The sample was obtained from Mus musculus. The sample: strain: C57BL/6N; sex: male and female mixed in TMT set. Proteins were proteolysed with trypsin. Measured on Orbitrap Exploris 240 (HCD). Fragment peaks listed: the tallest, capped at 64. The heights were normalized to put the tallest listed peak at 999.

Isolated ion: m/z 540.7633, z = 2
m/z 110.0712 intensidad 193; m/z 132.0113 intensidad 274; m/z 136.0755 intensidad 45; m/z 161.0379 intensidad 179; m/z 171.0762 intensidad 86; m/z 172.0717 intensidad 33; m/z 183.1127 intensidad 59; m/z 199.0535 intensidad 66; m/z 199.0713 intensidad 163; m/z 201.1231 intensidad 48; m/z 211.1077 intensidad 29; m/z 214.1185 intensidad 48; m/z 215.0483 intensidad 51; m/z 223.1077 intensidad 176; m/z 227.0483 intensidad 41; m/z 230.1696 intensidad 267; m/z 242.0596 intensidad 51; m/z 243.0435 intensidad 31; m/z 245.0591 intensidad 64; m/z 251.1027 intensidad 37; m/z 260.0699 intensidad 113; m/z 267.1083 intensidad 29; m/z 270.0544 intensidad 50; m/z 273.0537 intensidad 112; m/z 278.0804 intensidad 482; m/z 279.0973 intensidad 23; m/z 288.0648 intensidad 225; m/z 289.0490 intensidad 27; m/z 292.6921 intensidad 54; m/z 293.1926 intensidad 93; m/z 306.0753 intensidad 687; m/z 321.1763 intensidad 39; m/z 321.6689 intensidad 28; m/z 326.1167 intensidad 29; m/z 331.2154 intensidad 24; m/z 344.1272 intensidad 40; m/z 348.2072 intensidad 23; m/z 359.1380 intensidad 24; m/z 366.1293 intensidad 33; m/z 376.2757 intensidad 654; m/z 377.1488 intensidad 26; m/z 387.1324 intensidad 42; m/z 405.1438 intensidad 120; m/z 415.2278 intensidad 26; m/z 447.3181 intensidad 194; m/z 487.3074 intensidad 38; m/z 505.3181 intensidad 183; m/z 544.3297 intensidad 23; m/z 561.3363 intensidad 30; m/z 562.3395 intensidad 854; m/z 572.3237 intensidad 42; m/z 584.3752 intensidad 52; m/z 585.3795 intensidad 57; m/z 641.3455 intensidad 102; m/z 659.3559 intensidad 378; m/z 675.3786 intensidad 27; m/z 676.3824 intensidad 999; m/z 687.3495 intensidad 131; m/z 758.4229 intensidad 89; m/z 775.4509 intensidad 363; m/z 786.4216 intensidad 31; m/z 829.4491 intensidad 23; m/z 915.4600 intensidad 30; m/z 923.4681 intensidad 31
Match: [Acetyl]-M[Oxidation]NTNDAK[TMT6plex] (strong)
Chemical formula: C40[13C]4H74N11[15N]O17S | Calculated mass: 1079.5120 Da | Explained intensity: 39% | Protein match: Adenylate kinase isoenzyme 5 (Ak5, Q920P5) | Precursor neutral mass: 1079.512 Da
Explained peaks:
- whole tag, 230.17
- y1, 376.28
- a3, 377.15
- b3-H2O, 387.13
- b3, 405.14
- y3-H2O, 544.33
- y3, 562.34
- y4-NH3, 659.36
- y4, 676.38